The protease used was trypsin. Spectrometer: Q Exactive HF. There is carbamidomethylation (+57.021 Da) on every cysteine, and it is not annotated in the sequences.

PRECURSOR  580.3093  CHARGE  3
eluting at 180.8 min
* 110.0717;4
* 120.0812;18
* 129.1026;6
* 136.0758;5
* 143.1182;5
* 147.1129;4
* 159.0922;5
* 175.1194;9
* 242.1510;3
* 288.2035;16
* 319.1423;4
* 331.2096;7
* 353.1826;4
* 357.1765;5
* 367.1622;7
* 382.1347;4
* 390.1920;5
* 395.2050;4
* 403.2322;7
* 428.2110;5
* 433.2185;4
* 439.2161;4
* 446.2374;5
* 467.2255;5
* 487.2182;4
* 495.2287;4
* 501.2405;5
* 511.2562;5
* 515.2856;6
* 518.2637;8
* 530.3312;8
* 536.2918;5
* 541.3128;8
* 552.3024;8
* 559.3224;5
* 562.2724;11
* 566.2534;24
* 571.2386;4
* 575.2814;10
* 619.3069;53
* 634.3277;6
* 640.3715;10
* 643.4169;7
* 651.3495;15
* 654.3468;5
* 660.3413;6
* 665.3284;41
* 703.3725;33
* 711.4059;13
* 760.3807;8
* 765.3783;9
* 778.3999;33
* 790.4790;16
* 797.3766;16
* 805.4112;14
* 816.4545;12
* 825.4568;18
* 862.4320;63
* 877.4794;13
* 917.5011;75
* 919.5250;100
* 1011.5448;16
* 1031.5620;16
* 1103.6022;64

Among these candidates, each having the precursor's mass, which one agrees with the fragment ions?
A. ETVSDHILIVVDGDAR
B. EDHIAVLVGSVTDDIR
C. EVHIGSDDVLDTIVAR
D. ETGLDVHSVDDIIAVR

Answer: B
Matching b and y ions: 1 for A, 13 for B, 2 for C and 1 for D.

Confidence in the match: 95%
Peak assignments:
862.4320,y8
619.3069,y5
665.3284,b6
778.3999,b7
566.2534,b5
288.2035,y2
805.4112,y7
877.4794,b8
175.1194,y1
518.2637,y4
403.2322,y3
467.2255,a4
110.0717,immonium H
382.1347,b3
495.2287,b4